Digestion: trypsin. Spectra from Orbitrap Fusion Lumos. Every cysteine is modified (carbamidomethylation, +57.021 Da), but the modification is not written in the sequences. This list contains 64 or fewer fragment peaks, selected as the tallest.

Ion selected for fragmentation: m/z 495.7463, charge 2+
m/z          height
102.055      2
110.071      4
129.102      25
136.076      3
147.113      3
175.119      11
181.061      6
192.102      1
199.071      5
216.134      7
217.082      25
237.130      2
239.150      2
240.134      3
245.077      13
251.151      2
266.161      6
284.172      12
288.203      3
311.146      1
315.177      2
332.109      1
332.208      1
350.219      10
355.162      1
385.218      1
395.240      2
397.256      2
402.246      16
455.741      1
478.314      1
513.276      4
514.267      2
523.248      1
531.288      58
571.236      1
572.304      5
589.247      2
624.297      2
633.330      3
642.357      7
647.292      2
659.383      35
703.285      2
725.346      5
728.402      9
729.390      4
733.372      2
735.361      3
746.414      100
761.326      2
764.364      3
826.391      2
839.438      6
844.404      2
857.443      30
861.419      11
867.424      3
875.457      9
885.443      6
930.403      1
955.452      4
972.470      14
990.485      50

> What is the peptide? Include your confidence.
DESKENIR
ID confidence: 99%
Runners-up: nothing close

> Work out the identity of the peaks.
102.055 Imm-E
175.119 y1
216.134 SK internal
217.082 a2
245.077 b2
288.203 y2
332.109 b3
385.218 y3-NH3
402.246 y3
513.276 y4-H2O
514.267 y4-NH3
531.288 y4
571.236 b5-H2O
589.247 b5
642.357 y5-NH3
659.383 y5
703.285 b6
728.402 y6-H2O
729.390 y6-NH3
746.414 y6
857.443 y7-H2O
875.457 y7
990.485 p

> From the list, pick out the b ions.
b2, b3, b5 and b6.

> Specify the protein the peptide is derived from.
Cytosol aminopeptidase (g.22071, A0A1B6F9Z0, Cuerna arida), residues 135 to 142 (not unique: other genes encoding it, 1).

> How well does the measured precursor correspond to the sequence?
m/z (calc) = 495.7462; error = +0.3 ppm.

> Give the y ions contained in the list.
y1, y2, y3, y4, y5, y6 and y7.